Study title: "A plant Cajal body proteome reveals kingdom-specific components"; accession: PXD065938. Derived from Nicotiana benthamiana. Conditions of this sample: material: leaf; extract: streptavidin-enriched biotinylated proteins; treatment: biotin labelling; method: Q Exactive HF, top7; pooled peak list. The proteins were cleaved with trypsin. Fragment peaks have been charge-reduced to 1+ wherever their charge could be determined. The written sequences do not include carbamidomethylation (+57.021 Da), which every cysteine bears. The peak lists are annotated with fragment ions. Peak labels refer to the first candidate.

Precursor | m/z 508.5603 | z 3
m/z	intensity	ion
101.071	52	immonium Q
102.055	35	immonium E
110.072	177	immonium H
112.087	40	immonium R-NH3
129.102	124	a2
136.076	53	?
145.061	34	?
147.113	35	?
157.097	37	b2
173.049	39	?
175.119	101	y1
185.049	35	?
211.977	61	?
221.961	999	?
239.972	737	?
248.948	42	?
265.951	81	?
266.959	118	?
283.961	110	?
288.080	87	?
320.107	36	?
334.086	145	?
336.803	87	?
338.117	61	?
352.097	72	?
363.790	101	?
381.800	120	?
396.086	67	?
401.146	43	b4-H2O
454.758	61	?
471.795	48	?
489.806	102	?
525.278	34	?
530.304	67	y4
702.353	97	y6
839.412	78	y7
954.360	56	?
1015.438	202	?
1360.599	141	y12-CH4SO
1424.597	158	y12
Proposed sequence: VGDM(+15.99)EHHGDIQNR (near certain)
Modified residues: oxidation on M4
Molecular formula: C60H94N22O23S
Calculated mass: 1522.6583 Da
Precursor error: +0.5 ppm
Backbone bonds with an ion: 6 of 12
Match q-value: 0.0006
Order taken from the database: D3-H6, G8-D9, I10-N12